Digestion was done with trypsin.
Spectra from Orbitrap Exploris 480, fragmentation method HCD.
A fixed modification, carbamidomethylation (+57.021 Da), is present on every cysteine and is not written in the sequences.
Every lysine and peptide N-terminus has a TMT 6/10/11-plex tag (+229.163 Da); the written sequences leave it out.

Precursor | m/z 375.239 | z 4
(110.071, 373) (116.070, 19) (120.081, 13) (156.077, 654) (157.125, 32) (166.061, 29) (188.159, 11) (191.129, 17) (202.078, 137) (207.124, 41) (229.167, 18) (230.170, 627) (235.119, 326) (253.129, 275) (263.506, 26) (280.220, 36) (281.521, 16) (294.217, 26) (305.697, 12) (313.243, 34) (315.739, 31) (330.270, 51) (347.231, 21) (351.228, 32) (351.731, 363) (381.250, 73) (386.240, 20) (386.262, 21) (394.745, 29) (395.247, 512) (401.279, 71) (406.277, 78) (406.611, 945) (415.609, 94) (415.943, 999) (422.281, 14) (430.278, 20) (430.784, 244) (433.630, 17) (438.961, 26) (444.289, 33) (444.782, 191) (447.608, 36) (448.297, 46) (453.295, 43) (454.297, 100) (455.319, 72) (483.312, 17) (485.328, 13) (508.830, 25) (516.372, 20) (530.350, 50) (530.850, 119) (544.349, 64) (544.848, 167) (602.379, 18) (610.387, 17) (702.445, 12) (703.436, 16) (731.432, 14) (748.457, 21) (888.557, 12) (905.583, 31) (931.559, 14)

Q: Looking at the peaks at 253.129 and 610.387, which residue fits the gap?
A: A difference of 357.258 is observed; it matches lysine (K) with a TMT 6/10/11-plex tag, residue mass 357.258.

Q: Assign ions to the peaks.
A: y1 156.077, y2 253.129, y3 610.387, y3++ 305.697, b1++ 294.217, b2++ 351.731, b3++ 395.247, b4 888.557, b4++ 444.782, b5+++ 415.943, b6+++ 448.297, y2-H2O 235.119, b3-H2O++ 386.240, KP internal 455.319, imm(H) 110.071, intact tag 230.170

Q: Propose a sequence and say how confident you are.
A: KDSVKPH, probability 99%